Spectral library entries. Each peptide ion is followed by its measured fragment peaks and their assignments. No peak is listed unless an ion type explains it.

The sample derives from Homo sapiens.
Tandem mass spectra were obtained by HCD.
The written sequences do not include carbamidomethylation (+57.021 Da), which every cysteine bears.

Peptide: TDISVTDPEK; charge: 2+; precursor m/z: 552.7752
84.0447	5	Imm-E-H2O
84.0813	5	Imm-K-NH3
86.0970	100	Imm-L/I
88.0400	2	Imm-D
102.0554	9	Imm-E
129.1023	12	y1-H2O
130.0866	3	y1-NH3
147.1127	11	y1
159.1129	2	int(SV-CO)
173.1286	4	int(IS-CO)
187.1072	3	int(SV)
189.0870	31	a2
199.0712	14	b2-H2O
201.1234	11	int(IS)
217.0818	57	b2
227.1028	8	int(PE)
258.1434	6	y2-H2O
276.1546	3	y2
302.1712	2	a3
312.1559	2	b3-H2O
316.1500	2	int(DIS)
330.1656	4	b3
355.1973	5	y3-H2O
373.2077	59	y3
399.1871	6	b4-H2O
417.1975	3	b4
488.2332	6	y4
589.2819	19	y5
688.3505	17	y6
757.3734	2	y7-H2O
775.3825	63	y7
870.4495	2	y8-H2O
888.4679	23	y8
1003.4913	4	y9
Probability: 0.99

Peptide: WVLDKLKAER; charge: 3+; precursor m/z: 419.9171
102.0555	62	Imm-E
159.0918	100	Imm-W
175.1189	50	y1
258.1605	48	a2
372.7397	36	y6 2+
375.1980	47	y3
430.2530	34	y7 2+
486.7952	50	y8 2+
503.2932	59	y4
536.3297	32	y9 2+
616.3807	52	y5
744.4675	14	y6
859.4916	20	y7
Probability: 0.99

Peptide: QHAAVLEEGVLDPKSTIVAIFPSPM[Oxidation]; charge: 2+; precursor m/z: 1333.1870
166.0538	5	y1
199.1082	5	y2-CH4SO
263.1069	100	y2
332.1287	2	y3-H2O
332.1624	2	int(FPS)
350.1394	9	y3
391.1729	2	b4-NH3
429.1803	9	y4-H2O
447.1920	79	y4
490.2409	3	b5-NH3
507.2732	3	b5
530.2639	5	y5-CH4SO
576.2487	2	y5-H2O
594.2614	55	y5
603.3260	2	b6-NH3
620.3549	2	b6
707.3448	3	y6
732.3724	2	b7-NH3
749.3983	2	b7
778.3856	4	y7
861.4100	3	b8-NH3
877.4470	5	y8
918.4360	2	b9-NH3
935.4717	3	b9
935.9885	2	b18-NH3 2+
980.0190	4	b19 2+
1017.5042	4	b10-NH3
1034.5275	6	b10
1130.5941	4	b11-NH3
1147.6133	5	b11
1244.6342	10	b12-H2O
2055.0898	3	b20-NH3
2072.1143	4	b20
Probability: 0.90